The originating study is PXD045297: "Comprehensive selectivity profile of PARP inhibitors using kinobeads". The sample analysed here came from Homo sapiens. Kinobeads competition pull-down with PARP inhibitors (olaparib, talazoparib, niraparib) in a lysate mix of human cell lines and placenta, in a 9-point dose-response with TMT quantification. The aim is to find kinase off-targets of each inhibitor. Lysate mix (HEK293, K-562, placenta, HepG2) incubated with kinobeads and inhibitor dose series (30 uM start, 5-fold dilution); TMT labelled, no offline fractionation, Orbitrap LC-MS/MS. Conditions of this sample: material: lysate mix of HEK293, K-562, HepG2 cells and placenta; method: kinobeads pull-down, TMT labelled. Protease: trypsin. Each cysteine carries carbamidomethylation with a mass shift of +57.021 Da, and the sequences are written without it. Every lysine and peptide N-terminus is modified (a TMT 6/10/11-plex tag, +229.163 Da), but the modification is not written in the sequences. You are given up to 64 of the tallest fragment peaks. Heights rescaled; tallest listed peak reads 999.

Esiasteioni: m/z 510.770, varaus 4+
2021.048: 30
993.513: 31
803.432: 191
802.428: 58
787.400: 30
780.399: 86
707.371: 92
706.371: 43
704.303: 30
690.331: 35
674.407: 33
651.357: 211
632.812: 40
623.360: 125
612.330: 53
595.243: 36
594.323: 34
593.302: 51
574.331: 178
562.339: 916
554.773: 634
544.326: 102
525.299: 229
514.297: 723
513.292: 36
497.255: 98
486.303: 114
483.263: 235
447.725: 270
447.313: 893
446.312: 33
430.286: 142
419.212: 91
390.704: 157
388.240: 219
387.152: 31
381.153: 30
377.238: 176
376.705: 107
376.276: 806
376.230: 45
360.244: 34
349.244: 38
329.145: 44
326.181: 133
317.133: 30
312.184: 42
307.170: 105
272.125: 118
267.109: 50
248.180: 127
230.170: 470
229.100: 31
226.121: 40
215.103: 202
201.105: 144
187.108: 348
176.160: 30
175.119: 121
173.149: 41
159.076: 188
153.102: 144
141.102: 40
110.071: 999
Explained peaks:
imm(H) 110.071
y3 562.339
y2 447.313
y1 376.276
b2 514.297
b8++ 554.773
intact tag 230.170
int. VD-CO 187.108
b6++ 447.725
b3 651.357
int. VD 215.103
b1 377.238
b4++ 390.704
y2-NH3 430.286
b3++ 326.181
a3 623.360
int. GVD 272.125
a2 486.303
y3-H2O 544.326
b7++ 497.255
b5++ 419.212
b4 780.399
int. HE 267.109
int. GGVD 329.145
b10++ 632.812
a1 349.244
b11++ 690.331
int. DVGD 387.152
b7 993.513
int. HEGG 381.153
Match: FHHEGGVDVGDVDAK
P(correct): 0.99
Modified residues: only the fixed ones
Chemical formula: C84[13C]8H140N22[15N]2O28
Calculated mass: 2039.0478 Da
Intensity explained: 74%
Cleavages seen: 13 of 14
Protein's organism: Homo sapiens
Measured neutral mass: 2039.051 Da